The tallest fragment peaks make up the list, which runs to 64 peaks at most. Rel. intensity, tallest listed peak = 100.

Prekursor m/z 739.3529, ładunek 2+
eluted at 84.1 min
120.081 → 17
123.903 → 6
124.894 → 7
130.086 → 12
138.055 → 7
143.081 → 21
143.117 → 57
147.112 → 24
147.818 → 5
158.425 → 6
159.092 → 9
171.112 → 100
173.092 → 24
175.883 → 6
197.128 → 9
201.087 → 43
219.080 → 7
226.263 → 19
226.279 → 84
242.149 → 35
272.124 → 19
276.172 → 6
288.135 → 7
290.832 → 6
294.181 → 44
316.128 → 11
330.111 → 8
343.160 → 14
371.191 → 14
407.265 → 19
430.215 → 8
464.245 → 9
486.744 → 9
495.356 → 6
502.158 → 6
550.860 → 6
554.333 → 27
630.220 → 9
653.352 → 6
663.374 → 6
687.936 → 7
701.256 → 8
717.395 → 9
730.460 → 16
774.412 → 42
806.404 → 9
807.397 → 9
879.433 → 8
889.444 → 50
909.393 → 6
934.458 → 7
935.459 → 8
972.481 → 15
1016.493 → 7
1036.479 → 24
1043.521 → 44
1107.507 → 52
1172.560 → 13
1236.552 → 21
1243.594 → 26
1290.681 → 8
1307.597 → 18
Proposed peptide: VAAEAM(ox)DGYFIFK, confident, 99%
Modifications: oxidation on M6; Monoisotopic mass: 1476.6959 Da; Mass error: -3.1 ppm; Intensity explained: 70%; Bond coverage: 11 of 12; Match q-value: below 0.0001; Source protein: Uncharacterized protein (CHLRE_08g368500v5, A8J450); Protein positions: 80-92; Protein's organism: Chlamydomonas reinhardtii; Order not fixed by the main ion series: V1-A2
Peak identities:
immonium F 120.081
y1-NH3 130.086
AA internal 143.081
a2 143.117
y1 147.112
b2 171.112
AE-CO internal 173.092
AE internal 201.087
AM(ox) internal 219.080
b3 242.149
AAE internal 272.124
y2-H2O 276.172
y2 294.181
AAEA internal 343.160
b4 371.191
y3 407.265
y4 554.333
y5 717.395
y6 774.412
y7 889.444
y8-CH4SO 972.481
y8 1036.479
y9-CH4SO 1043.521
y9 1107.507
y10-CH4SO 1172.560
y10 1236.552
y11-CH4SO 1243.594
y11 1307.597

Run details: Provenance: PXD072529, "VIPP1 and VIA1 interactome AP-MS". Organisms in this study: Synechocystis sp. PCC 6803 and Chlamydomonas reinhardtii. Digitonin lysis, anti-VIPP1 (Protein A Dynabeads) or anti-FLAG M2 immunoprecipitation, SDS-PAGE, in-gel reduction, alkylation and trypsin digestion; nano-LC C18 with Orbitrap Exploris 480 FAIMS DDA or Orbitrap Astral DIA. Recorded for this sample: extract: co-immunoprecipitation eluate, in-gel trypsin digest. The proteins had been digested by trypsin. Fragmentation was done with HCD.